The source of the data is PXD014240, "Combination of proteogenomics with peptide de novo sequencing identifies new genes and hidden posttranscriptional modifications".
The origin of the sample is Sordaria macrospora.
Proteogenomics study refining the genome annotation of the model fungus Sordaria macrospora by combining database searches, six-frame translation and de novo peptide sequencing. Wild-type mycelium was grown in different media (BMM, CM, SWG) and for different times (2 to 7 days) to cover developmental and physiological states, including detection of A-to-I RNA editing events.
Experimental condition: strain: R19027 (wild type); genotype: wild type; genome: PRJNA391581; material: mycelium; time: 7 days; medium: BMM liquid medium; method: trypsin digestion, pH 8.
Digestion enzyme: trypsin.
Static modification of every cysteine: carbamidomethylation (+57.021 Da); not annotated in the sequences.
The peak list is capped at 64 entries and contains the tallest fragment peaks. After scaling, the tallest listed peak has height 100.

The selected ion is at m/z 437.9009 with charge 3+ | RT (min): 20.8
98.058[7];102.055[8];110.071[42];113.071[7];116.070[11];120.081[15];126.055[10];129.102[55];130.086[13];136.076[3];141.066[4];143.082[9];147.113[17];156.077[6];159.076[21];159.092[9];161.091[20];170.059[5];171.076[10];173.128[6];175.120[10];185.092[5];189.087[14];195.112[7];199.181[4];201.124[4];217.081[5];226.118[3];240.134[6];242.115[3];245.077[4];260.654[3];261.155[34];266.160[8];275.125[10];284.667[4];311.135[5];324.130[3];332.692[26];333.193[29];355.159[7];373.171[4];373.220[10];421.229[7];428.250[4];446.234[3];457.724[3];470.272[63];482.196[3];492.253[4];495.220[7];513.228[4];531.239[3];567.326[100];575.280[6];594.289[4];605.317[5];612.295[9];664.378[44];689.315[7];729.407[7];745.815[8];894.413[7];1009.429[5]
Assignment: GTSTTTVPPPPTR
Certainty: 99%
PTMs: none; Error: -1.6 ppm; Share of listed intensity explained: 36%; Bond coverage: 6 of 12; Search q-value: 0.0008; From protein: Uncharacterized protein (SMACR_07085, A0A8S8ZKU5); Position in protein: 141-153; Taxon: Sordaria macrospora; Measured neutral mass: 1310.681 Da
Fragment matches:
98.058[7] ?;102.055[8] ?;110.071[42] ?;113.071[7] ?;116.070[11] ?;120.081[15] ?;126.055[10] ?;129.102[55] ?;130.086[13] ?;136.076[3] ?;141.066[4] b2-H2O;143.082[9] ?;147.113[17] ?;156.077[6] ?;159.076[21] b2;159.092[9] ?;161.091[20] ?;170.059[5] ?;171.076[10] ?;173.128[6] ?;175.120[10] y1;185.092[5] ?;189.087[14] ?;195.112[7] ?;199.181[4] ?;201.124[4] ?;217.081[5] ?;226.118[3] ?;240.134[6] ?;242.115[3] ?;245.077[4] ?;260.654[3] ?;261.155[34] ?;266.160[8] ?;275.125[10] ?;284.667[4] ?;311.135[5] ?;324.130[3] ?;332.692[26] y6++;333.193[29] ?;355.159[7] ?;373.171[4] ?;373.220[10] y3;421.229[7] ?;428.250[4] ?;446.234[3] ?;457.724[3] ?;470.272[63] y4;482.196[3] ?;492.253[4] ?;495.220[7] ?;513.228[4] ?;531.239[3] b6-H2O;567.326[100] y5;575.280[6] ?;594.289[4] ?;605.317[5] ?;612.295[9] ?;664.378[44] y6;689.315[7] ?;729.407[7] ?;745.815[8] ?;894.413[7] ?;1009.429[5] ?